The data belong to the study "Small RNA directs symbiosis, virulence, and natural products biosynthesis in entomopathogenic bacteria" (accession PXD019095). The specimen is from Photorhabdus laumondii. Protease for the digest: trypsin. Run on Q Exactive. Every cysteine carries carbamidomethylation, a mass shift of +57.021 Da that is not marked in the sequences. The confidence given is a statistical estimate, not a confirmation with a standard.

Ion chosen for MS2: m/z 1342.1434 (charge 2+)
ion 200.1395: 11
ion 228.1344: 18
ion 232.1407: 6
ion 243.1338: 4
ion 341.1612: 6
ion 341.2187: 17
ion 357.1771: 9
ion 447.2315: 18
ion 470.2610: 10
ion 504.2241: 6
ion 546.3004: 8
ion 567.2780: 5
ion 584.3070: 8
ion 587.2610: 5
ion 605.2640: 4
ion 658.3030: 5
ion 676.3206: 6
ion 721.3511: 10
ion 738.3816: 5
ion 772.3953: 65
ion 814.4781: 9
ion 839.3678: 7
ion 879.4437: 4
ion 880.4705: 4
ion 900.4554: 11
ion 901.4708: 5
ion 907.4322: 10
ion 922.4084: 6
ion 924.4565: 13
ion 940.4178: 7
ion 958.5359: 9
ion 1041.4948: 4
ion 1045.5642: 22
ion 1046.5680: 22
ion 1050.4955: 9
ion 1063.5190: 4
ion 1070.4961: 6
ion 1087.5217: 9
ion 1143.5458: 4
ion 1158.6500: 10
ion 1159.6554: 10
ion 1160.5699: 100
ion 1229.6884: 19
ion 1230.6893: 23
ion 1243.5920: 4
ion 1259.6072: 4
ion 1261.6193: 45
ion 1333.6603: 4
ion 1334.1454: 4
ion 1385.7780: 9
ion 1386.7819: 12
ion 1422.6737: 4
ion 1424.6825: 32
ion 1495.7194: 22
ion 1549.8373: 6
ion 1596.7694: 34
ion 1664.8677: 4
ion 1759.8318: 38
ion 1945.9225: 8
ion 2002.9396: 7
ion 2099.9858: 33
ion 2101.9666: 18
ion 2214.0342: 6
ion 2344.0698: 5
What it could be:
- NLLENPGWYTAYTPYQPEVSQGR - near certain, 99%
Mods: none; Formula: C122H175N31O38; Theoretical neutral mass: 2682.2714 Da; Intensity explained: 73%; From protein: Glycine dehydrogenase (decarboxylating) (gcvP, Q7N199); Species: Photorhabdus laumondii; Precursor neutral mass: 2682.272 Da; Order taken from the database: N1-L2, P17-E18, S20-Q21, G22-R23
Fragment matches: 200.14 a2 | 228.13 b2 | 232.14 y2 | 243.13 int. LE | 341.16 int. PGW | 341.22 b3 | 357.18 int. LEN | 447.23 y4 | 470.26 b4 | 504.22 int. PGWY | 546.30 y5 | 567.28 b5-NH3 | 584.31 b5 | 605.26 int. PGWYT | 721.35 b7-NH3 | 738.38 b7 | 772.40 y7 | 900.46 y8 | 901.47 y8 isotope | 907.43 b8-NH3 | 924.46 b8 | 1041.49 y18-H2O++ | 1050.50 y18++ | 1063.52 y9 | 1070.50 b9-NH3 | 1087.52 b9 | 1143.55 y10-NH3 | 1160.57 y10 | 1259.61 b11 | 1261.62 y11 | 1422.67 b12 | 1424.68 y12 | 1495.72 y13 | 1596.77 y14 | 1759.83 y15 | 1945.92 y16 | 2002.94 y17 | 2099.99 y18 | 2214.03 y19